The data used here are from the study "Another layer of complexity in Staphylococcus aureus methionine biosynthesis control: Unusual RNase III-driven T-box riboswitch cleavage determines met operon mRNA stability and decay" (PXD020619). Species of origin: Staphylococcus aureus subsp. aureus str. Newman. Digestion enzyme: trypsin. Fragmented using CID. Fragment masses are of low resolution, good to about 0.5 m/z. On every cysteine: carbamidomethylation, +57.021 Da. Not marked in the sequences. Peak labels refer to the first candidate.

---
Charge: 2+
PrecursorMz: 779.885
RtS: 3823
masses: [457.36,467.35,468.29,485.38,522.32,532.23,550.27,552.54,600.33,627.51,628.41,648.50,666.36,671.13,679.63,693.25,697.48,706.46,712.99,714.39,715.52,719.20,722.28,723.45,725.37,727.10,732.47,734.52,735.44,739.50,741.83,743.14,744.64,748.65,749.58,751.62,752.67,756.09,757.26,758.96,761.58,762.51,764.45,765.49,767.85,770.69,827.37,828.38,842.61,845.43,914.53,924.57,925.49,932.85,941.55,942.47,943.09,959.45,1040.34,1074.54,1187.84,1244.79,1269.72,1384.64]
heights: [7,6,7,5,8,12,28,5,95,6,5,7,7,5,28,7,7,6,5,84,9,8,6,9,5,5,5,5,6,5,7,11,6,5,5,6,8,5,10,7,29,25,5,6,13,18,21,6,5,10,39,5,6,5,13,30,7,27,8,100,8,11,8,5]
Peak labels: 457.36: a(5), 467.35: b(5)-H2O, 468.29: b(5)-NH3, 600.33: y(5), 714.39: y(6), 715.52: y(6) M+1, 723.45: y(13)(2+), 732.47: b(7), 770.69: parent-H2O(2+), 827.37: y(7) or b(8)-H2O, 845.43: b(8), 914.53: y(8), 941.55: b(9)-H2O, 942.47: b(9)-NH3, 959.45: b(9), 1074.54: y(9), 1244.79: y(11), 1269.72: b(12), 1384.64: b(13)
Assignment: LSNGICSLNPNVDR (prob. 99%)
Mods: only the fixed ones | Chemical formula: C63H107N21O23S | Theoretical neutral mass: 1557.7569 Da | Explained intensity: 57% | Bond coverage: 9 of 13 | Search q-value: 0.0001 | Source protein: Ribonuclease R (rnr, A0A0H3KBL1) | Organism: Staphylococcus aureus | Observed mass: 1557.755 Da